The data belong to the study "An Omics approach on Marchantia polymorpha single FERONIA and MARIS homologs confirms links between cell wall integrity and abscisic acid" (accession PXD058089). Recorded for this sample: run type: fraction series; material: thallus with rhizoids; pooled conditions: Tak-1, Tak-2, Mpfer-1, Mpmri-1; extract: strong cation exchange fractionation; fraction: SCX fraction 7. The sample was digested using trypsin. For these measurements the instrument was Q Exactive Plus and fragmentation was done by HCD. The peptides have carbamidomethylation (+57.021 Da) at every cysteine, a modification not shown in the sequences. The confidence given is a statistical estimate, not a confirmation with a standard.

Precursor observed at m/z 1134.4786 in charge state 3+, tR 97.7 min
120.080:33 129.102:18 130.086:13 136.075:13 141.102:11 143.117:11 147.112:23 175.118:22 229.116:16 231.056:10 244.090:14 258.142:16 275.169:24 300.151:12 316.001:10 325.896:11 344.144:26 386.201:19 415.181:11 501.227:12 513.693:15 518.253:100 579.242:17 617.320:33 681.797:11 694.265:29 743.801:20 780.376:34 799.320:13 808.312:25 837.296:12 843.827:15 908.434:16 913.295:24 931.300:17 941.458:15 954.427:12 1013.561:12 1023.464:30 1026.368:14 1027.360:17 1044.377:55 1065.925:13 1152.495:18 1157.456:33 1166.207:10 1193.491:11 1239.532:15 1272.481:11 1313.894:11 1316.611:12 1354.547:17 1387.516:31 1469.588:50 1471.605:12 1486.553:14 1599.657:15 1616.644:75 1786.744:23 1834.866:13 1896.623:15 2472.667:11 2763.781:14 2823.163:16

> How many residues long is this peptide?
It contains 29 residues.

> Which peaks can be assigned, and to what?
[(518.253, "y4"), (1616.644, "y13"), (1044.377, "b9"), (1469.588, "y12"), (780.376, "y6"), (617.320, "y5"), (1157.456, "b10"), (120.080, "immonium F"), (1387.516, "b12"), (1023.464, "y8"), (694.265, "b12++"), (344.144, "int LDD"), (808.312, "b14++"), (275.169, "y2"), (913.295, "b8-H2O"), (1786.744, "y15"), (147.112, "y1"), (743.801, "b13++"), (386.201, "y3-H2O"), (129.102, "y1-H2O"), (1152.495, "y9"), (931.300, "b8"), (579.242, "b10++"), (1354.547, "y11"), (258.142, "y2-NH3"), (908.434, "y7"), (229.116, "int LD"), (1239.532, "y10"), (843.827, "b15++"), (1599.657, "y13-NH3"), (513.693, "b9-H2O++"), (244.090, "int DQ"), (1486.553, "b13"), (1026.368, "b9-H2O"), (799.320, "b14-H2O++"), (130.086, "y1-NH3"), (136.075, "immonium Y"), (300.151, "y5-H2O++"), (501.227, "y4-NH3"), (1272.481, "b11"), (231.056, "int DD")]

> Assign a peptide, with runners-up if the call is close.
#1 MHDEDDSTLLDDVEAVFDDSEDQYVNEQK (very high)

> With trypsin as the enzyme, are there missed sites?
None were missed.